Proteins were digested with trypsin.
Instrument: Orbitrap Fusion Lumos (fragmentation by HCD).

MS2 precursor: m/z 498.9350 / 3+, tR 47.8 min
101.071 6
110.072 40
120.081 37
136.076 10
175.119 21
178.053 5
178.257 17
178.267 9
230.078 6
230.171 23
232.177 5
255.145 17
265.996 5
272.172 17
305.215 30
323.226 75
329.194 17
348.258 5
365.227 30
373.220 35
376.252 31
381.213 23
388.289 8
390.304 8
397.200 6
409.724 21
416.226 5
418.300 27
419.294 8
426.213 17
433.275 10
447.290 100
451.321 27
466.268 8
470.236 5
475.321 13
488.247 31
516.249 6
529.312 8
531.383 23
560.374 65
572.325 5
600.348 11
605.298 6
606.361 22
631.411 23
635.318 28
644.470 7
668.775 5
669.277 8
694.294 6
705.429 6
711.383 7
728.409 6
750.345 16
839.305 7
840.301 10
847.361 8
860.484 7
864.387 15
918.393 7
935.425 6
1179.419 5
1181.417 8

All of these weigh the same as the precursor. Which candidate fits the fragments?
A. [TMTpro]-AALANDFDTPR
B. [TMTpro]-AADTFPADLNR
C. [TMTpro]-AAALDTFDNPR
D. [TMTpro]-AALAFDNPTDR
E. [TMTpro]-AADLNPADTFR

A
Matched fragment ions of the b and y series: 13 for A, 3 for B, 6 for C, 8 for D and 3 for E.

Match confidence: 99%
Peak assignments:
* 175.119 = y1
* 272.172 = y2
* 373.220 = y3
* 488.247 = y4
* 635.318 = y5
* 750.345 = y6
* 864.387 = y7
* 935.425 = y8
* 376.252 = b1
* 447.290 = b2
* 560.374 = b3
* 631.411 = b4
* 860.484 = b6
* 255.145 = y2-NH3
* 470.236 = y4-H2O
* 847.361 = y7-NH3
* 918.393 = y8-NH3
* 516.249 = y9-NH3^2
* 348.258 = a1
* 419.294 = a2
* 230.078 = int. ND
* 120.081 = Imm-F
* 305.215 = intact tag